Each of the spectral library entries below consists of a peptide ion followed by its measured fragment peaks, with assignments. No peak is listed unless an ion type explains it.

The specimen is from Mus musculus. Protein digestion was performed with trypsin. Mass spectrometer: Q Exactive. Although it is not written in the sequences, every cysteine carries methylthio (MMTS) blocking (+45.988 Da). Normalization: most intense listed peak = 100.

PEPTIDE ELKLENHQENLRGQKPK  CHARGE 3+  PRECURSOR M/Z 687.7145
147.113,7.9(y1) 215.140,27.7(a2) 226.155,23.6(y2-H2O) 242.186,6.0(internal-LK) 244.166,52.8(y2) 466.302,14.3(b4-H2O) 484.313,12.7(b4) 599.338,7.3(y10++)
607.004,21.7(y15+++) 607.338,30.5(y15+++ isotope) 644.697,8.9(y16+++) 645.027,14.4(y16+++ isotope) 667.869,17.1(y11++) 681.710,66.6(prec-H2O+++) 682.042,100.0(prec-NH3+++) 716.367,10.1(y12-NH3++)
724.885,35.3(y12++) 772.396,6.5(b13-H2O++) 780.410,10.3(y13-H2O++) 780.908,15.7(y13-NH3++) 789.413,38.3(y13++) 789.914,41.8(y13++ isotope) 836.944,10.7(y14-H2O++) 837.444,24.2(y14-NH3++)
845.952,55.2(y14++) 846.454,64.0(b7-H2O) 900.478,17.5(b15-H2O++) 900.983,30.2(b15-NH3++) 909.483,14.3(b15++) 909.997,35.1(y15++) 1069.610,9.6(y9) 1197.672,9.1(y10)
ID confidence: confident, 99%

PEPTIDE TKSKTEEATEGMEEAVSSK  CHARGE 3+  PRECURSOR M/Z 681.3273
147.113,14.7(y1) 216.135,13.1(y2-H2O) 230.150,22.7(b2) 234.145,19.6(y2) 321.177,64.4(y3) 330.130,9.1(internal-EEA) 420.248,26.8(y4) 479.744,14.6(b9-H2O++)
491.283,32.2(y5) 553.271,11.5(b10++) 572.780,9.0(b11-H2O++) 581.783,10.0(b11++) 620.326,52.7(y6) 731.362,13.3(y7-H2O) 749.367,69.1(y7) 804.413,14.6(b7)
875.450,32.8(b8) 880.413,35.6(y8) 906.919,13.2(y17++) 937.431,100.0(y9) 976.502,13.8(b9) 1048.458,11.6(y10-H2O) 1066.469,31.5(y10) 1105.538,8.2(b10)
1162.559,14.2(b11) 1167.525,15.5(y11)
ID confidence: confident, 99%

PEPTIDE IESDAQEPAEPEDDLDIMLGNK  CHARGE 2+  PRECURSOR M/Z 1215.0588
200.104,9.6(internal-AQ) 243.135,11.1(b2) 258.110,18.4(internal-QE) 261.157,5.9(y2) 274.105,9.6(internal-SDA) 298.141,19.4(internal-EPA) 302.153,8.8(internal-MLG) 318.179,22.1(y3)
402.162,8.9(internal-SDAQ) 403.146,7.1(internal-ESDA) 431.263,26.4(y4) 457.159,7.9(internal-PEDD) 498.219,5.8(b5-H2O) 516.232,6.1(b5) 562.301,37.5(y5) 644.286,21.3(b6)
675.389,35.4(y6) 685.270,31.4(internal-PEDDLD) 755.318,7.2(b7-H2O) 773.335,32.8(b7) 903.498,8.8(y8) 1018.524,7.3(y9) 1053.438,8.6(b10-NH3) 1359.655,97.0(y12)
1639.763,10.9(y15-NH3) 1656.786,100.0(y15)
ID confidence: confident, 99%